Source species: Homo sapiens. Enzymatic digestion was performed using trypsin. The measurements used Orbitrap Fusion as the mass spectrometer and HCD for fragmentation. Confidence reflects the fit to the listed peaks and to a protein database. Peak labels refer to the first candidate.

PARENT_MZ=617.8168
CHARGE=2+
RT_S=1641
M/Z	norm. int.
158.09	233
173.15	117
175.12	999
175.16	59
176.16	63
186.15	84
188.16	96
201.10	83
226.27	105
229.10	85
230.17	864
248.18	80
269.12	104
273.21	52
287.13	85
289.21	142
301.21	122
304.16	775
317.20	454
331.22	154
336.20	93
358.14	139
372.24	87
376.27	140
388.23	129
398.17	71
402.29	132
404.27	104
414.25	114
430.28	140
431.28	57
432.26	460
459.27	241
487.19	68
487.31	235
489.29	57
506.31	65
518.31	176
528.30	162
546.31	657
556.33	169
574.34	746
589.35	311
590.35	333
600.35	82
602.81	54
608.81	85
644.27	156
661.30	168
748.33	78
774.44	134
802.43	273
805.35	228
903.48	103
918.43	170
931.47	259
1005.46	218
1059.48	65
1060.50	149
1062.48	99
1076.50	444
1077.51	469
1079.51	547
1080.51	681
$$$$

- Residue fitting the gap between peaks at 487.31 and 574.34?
  Gap 87.03: serine (S), residue mass 87.03.

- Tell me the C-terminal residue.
  Arginine, symbol R.

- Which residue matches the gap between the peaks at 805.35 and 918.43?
  The peaks are 113.08 apart, matching leucine or isoleucine (L/I) with residue mass 113.08.

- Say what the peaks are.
  175.12  y1
230.17  whole tag
304.16  y2
574.34  b4
317.20  b1
802.43  b6
931.47  b7
487.31  b3
158.09  y1-NH3
805.35  y7
918.43  y8
556.33  b4-H2O
661.30  y5
644.27  y5-NH3
289.21  a1
430.28  b2
358.14  int. PME
774.44  a6
402.29  a2
903.48  a7
287.13  y2-NH3
229.10  int. PM
608.81  parent-H2O++
201.10  int. PM-CO
748.33  y6
487.19  int. PMEE

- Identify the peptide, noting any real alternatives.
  {"(tmt)-SIGSPMEER": "almost certain, 99%"}

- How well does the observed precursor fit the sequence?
  Compared with the calculated m/z (617.8186), the error amounts to -2.9 ppm.

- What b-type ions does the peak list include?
  b1, b2, b3, b4, b6 and b7.